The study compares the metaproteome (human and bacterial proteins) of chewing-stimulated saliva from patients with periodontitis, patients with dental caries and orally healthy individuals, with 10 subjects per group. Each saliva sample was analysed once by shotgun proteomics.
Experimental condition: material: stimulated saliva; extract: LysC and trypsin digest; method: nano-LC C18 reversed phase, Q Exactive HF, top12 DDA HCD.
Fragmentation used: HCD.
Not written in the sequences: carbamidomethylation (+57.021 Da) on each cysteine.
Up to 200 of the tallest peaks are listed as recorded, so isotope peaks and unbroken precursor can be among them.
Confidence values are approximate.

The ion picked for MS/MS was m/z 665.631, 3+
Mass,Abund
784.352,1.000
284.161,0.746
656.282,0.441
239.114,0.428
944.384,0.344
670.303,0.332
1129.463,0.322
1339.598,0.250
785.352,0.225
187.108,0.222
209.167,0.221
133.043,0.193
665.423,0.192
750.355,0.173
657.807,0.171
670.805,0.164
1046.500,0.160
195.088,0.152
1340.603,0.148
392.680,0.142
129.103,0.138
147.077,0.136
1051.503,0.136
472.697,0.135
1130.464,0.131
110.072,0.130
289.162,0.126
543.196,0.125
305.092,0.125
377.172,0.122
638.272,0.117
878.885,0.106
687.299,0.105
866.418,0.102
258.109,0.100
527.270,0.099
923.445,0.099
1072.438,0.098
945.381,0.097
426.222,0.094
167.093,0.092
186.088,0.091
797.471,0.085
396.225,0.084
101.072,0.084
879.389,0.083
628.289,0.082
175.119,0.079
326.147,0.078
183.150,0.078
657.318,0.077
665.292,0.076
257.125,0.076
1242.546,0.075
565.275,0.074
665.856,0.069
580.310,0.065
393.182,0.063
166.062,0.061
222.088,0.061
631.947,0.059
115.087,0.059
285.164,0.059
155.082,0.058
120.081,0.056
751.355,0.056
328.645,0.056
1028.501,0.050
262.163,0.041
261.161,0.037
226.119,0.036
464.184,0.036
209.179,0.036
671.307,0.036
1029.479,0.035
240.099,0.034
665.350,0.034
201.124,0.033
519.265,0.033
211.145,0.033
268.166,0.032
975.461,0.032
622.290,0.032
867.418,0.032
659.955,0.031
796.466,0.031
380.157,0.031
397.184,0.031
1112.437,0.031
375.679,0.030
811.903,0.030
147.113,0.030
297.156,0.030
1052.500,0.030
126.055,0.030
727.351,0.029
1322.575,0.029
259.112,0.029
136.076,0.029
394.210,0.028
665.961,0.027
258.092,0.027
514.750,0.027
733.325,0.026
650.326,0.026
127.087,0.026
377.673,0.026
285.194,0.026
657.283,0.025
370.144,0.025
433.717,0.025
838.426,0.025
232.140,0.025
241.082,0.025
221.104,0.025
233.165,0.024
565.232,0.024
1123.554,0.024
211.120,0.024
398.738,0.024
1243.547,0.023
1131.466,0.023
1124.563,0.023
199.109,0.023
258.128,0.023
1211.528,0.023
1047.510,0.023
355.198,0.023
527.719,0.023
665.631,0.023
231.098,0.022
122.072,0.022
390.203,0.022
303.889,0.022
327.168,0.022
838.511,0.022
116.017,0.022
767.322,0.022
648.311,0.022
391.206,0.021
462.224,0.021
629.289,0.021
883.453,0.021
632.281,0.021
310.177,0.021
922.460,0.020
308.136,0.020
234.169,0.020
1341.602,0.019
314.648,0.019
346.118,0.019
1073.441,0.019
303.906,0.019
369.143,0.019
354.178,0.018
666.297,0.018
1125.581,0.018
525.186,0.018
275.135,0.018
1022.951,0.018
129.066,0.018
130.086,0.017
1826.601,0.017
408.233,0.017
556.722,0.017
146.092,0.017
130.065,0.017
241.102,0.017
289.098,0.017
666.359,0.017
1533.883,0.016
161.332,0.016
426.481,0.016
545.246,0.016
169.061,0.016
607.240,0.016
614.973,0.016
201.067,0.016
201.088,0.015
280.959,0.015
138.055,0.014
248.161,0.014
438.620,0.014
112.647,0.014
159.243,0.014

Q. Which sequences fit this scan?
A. THSGCLPLGQCPCTHGGR 99%

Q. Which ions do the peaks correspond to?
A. 784.352 y7, 656.282 b6, 239.114 b2, 944.384 y8, 670.303 y12^2, 1129.463 y10, 1339.598 y12, 785.352 y7 M+1, 133.043 imm(C(cam)), 670.805 y12^2 M+1, 195.088 internal HG, 1340.603 y12 M+1, 392.680 y7^2, 1051.503 b10, 472.697 y8^2, 1130.464 y10 M+1, 110.072 imm(H), 289.162 y3, 543.196 b5, 305.092 internal SGC, 377.172 b7^2, 638.272 b6-H2O, 878.885 y16^2, 687.299 y6, 866.418 b8, 527.270 y5, 923.445 b9, 1072.438 y9, 945.381 y8 M+1, 426.222 y4, 167.093 internal HG-CO, 186.088 internal GQ, 396.225 internal PLGQ, 101.072 imm(Q), 879.389 y16^2 M+1, 628.289 a6, 175.119 y1, 326.147 b3, 183.150 internal LP-CO, 1242.546 y11, 393.182 y7^2 M+1, 631.947 y17^3, 328.645 b6^2, 464.184 y8-NH3^2, 671.307 y12^2 M+2, 211.145 internal LP, 268.166 internal PLG, 867.418 b8 M+1, 659.955 p-NH3^3, 1112.437 y10-NH3, 1052.500 b10 M+1, 1322.575 y12-NH3, 665.961 p^3 M+1, 258.092 internal CP, 377.673 b7^2 M+1, 657.283 b6 M+1, 433.717 b8^2, 838.426 a8, 232.140 y2, 221.104 b2-H2O, 565.232 y10^2, 211.120 a2, 1243.547 y11 M+1, 1131.466 y10 M+2, 1211.528 b11, 527.719 y9-H2O^2, 665.631 p^3, 767.322 y7-NH3, 462.224 b9^2, 629.289 a6 M+1, 632.281 y17^3 M+1, 308.136 b3-H2O, 1341.602 y12 M+2, 346.118 internal GQC, 1073.441 y9 M+1, 666.297 p^3 M+2, 525.186 b5-H2O, 556.722 y10-NH3^2, 289.098 internal QC